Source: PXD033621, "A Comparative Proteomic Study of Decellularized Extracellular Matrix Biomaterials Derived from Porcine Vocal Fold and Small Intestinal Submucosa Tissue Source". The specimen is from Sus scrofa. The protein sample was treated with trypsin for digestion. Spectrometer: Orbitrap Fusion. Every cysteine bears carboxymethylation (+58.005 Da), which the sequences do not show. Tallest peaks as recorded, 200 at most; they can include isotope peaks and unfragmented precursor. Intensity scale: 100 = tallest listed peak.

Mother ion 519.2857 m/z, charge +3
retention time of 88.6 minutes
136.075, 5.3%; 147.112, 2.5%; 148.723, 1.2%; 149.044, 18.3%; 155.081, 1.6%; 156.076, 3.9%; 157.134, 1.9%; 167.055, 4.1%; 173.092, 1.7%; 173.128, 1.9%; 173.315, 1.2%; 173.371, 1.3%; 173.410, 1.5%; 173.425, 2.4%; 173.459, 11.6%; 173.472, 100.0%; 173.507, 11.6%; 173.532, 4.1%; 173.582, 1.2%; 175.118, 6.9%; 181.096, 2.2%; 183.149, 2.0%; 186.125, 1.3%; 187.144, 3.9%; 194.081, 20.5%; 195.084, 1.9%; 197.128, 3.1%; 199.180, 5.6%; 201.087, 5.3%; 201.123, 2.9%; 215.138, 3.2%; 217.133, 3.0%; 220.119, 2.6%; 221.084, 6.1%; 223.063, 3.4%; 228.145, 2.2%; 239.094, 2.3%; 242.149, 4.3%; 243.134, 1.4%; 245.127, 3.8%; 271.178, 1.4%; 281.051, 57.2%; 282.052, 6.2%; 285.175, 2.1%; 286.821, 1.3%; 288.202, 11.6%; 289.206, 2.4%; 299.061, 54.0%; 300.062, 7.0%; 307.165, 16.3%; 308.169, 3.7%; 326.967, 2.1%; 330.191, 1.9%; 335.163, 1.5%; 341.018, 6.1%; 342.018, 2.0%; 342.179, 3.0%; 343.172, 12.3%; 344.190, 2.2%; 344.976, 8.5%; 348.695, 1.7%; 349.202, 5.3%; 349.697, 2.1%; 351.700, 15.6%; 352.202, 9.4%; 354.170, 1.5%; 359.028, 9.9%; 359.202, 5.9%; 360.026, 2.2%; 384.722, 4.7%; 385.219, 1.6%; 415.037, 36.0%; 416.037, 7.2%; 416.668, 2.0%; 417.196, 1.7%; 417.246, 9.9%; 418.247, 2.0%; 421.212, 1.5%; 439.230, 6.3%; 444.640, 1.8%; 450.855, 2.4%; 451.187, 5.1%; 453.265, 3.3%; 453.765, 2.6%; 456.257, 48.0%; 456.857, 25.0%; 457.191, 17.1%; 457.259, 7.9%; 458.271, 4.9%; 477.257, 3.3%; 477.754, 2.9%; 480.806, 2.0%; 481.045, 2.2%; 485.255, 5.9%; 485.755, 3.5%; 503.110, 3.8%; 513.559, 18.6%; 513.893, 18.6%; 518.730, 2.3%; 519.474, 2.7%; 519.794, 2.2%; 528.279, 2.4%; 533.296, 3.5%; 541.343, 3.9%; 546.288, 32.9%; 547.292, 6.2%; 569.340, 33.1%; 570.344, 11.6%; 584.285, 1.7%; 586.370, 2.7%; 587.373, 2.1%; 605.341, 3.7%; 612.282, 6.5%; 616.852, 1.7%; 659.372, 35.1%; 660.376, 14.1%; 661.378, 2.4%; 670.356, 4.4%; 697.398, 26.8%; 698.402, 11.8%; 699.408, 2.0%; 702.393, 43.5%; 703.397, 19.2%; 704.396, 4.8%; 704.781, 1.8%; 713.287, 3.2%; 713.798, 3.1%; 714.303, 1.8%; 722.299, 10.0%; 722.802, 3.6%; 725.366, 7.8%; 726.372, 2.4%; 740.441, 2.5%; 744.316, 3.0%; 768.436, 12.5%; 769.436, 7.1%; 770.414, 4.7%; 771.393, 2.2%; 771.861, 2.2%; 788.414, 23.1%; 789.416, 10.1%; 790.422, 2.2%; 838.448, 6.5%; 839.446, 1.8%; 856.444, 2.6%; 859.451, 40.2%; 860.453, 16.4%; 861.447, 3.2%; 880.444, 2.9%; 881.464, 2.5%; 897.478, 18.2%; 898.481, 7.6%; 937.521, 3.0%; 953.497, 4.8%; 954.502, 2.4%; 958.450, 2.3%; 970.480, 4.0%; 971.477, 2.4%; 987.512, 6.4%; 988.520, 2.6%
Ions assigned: 175.118 y1 +R, 288.202 y2 +L, 417.246 y3 +E, 546.288 y4 +E, 659.372 y5 +I, 330.191 y5^2, 788.414 y6 +E, 859.451 y7 +A, 987.512 y8 +Q, 228.145 b2 +RA, 343.172 b3 +N[Deamidated], 456.257 b4 +L, 569.340 b5 +L, 285.175 b5^2, 697.398 b6 +Q, 349.202 b6^2, 768.436 b7 +A, 384.722 b7^2, 897.478 b8 +E, 271.178 y2-17, 528.279 y4-18, 771.393 y6-17, 970.480 y8-17, 485.255 y8-18^2, 439.230 b4-17, 220.119 b4-17^2, 880.444 b8-17, 541.343 a5, 740.441 a7, 289.206 y2 M+1, 418.247 y3 M+1, 457.259 b4 M+1, 485.755 y8-18^2 M+1, 547.292 y4 M+1, 570.344 b5 M+1, 660.376 y5 M+1, 661.378 y5 M+2, 698.402 b6 M+1, 699.408 b6 M+2, 769.436 b7 M+1, 789.416 y6 M+1, 790.422 y6 M+2, 860.453 y7 M+1, 898.481 b8 M+1, 971.477 y8-17 M+1, 988.520 y8 M+1
Top hit: RAN[Deamidated]LLQAEIEELR
Probability: 99%
Chemical formula: C66H114N20O23 | Explained intensity: 37% | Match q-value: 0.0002 | Precursor neutral mass: 1554.835 Da